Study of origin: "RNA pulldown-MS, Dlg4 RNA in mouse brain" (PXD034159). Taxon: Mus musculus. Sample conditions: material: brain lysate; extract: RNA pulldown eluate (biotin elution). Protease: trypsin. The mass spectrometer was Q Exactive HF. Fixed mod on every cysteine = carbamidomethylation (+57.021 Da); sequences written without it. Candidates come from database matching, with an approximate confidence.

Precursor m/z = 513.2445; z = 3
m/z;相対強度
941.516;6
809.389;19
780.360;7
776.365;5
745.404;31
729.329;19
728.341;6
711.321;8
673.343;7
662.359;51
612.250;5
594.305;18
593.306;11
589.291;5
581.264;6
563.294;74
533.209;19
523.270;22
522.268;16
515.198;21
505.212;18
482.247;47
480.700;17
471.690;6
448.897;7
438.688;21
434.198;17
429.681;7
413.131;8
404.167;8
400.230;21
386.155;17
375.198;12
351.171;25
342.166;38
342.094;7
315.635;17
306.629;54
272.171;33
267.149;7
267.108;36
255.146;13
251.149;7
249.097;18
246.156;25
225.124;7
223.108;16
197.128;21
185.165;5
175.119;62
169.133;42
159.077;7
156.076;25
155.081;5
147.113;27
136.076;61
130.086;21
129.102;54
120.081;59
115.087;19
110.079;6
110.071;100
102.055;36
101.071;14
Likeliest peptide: EHHEPVM(ox)VYQPR (confidence 99%)
Calculated monoisotopic mass: 1536.7143 Da | Error: -1.7 ppm | Intensity explained: 57% | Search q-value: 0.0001 | Protein match: Death-associated protein kinase 1 (Dapk1, Q80YE7) | Taxon: Mus musculus
Fragment ions: Imm-H = 110.071; y4 = 563.294; y1 = 175.119; Imm-Y = 136.076; b5-H2O²⁺ = 306.629; y5 = 662.359; internal PV-CO = 169.133; b2 = 267.108; a1 = 102.055; y2 = 272.171; internal PV = 197.128; b4-H2O = 515.198; b7²⁺ = 438.688; y3 = 400.230; b6 = 729.329; b4 = 533.209; y6 = 809.389; b2-H2O = 249.097; a4 = 505.212; b3-H2O = 386.155; b5²⁺ = 315.635; Imm-Q = 101.071; y2-NH3 = 255.146; b6-H2O = 711.321; b3 = 404.167; b7-H2O²⁺ = 429.681; y8-CH4SO = 941.516; b5-H2O = 612.250